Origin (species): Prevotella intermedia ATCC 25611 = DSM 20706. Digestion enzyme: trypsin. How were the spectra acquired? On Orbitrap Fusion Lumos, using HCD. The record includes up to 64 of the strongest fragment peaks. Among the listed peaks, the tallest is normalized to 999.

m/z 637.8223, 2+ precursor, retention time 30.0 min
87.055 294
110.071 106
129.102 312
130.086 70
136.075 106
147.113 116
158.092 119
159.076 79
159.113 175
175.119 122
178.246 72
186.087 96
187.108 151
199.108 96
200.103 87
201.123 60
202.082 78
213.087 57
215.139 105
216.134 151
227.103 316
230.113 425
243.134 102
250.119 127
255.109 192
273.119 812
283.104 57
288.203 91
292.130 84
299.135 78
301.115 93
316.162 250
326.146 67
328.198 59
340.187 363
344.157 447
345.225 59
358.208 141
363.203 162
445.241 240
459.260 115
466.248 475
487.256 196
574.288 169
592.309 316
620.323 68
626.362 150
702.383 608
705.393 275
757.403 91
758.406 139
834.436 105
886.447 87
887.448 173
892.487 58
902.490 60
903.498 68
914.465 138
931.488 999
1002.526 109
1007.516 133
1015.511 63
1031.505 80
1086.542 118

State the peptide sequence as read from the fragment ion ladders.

The precursor ion at m/z 637.8223 carries charge 2+, so its neutral mass is 1273.630 Da.

y series | from C-terminus | start H2O + H+ (19.018):
y2 230.113: +211.095 = possibly N + P (order not shown)
y3 358.208: +128.095 = K
y4 445.241: +87.033 = S
y5 592.309: +147.068 = F
y6 705.393: +113.084 = L/I
y7 834.436: +129.043 = E
y8 931.488: +97.052 = P
y9 1002.526: +71.038 = A
MH+ minus the last y ion: 272.11 = a gap, not read here

Starting from a proton (1.007), the b series reads from the N-terminus:
b2 159.076: +158.069 = possibly A + S, or G + T (order not shown)
b3 273.119: +114.043 = N
b4 344.157: +71.038 = A

That gives <158.069>NAPELFSK<211.095>; these steps do not settle the rest. Leu and Ile weigh the same, so both are written L.

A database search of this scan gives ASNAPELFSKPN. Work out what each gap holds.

158.069 = AS (calculated 158.069)
211.095 = PN (calculated 211.096)
Total: 1273.630 Da calculated, 1273.630 Da from the precursor.

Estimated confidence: high, 99%
Annotation: 87.06: imm(N), 158.09: int NA-CO, 159.08: b(2), 186.09: int NA, 199.11: int PE-CO, 202.08: int SN, 213.09: y(2)-NH3, 215.14: int EL-CO, 216.13: int SK, 227.10: int PE, 230.11: y(2), 243.13: int EL, 255.11: b(3)-H2O, 273.12: b(3), 316.16: a(4), 326.15: b(4)-H2O, 340.19: int PEL, 344.16: b(4), 358.21: y(3), 363.20: int FSK, 445.24: y(4), 466.25: y(8)^2+, 487.26: int PELF, 574.29: int PELFS, 592.31: y(5), 702.38: int PELFSK, 705.39: y(6), 834.44: y(7), 914.47: y(8)-NH3, 931.49: y(8), 1002.53: y(9)